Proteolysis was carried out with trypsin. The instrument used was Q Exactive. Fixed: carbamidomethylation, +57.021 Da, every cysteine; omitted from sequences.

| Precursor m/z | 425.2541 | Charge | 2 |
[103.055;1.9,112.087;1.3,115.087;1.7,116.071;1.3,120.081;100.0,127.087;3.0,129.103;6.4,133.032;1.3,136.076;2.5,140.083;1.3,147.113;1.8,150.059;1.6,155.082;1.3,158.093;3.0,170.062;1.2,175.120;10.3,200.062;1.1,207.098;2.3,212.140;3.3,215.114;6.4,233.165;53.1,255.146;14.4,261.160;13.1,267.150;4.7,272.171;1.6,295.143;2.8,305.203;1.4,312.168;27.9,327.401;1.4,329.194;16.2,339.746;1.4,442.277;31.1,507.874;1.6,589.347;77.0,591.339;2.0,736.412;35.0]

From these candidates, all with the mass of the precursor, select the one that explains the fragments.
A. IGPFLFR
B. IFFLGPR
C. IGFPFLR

(B)
b and y ions matched: 2 for A, 7 for B and 2 for C.

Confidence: 0.99
Assigned peaks: 112.087 is Imm-R-NH3, 120.081 is Imm-F, 127.087 is int. GP-CO, 155.082 is int. GP, 158.093 is y1-NH3, 175.120 is y1, 233.165 is a2, 255.146 is y2-NH3, 261.160 is b2, 267.150 is int. FF-CO, 272.171 is y2, 295.143 is int. FF, 312.168 is y3-NH3, 329.194 is y3, 442.277 is y4, 589.347 is y5, 736.412 is y6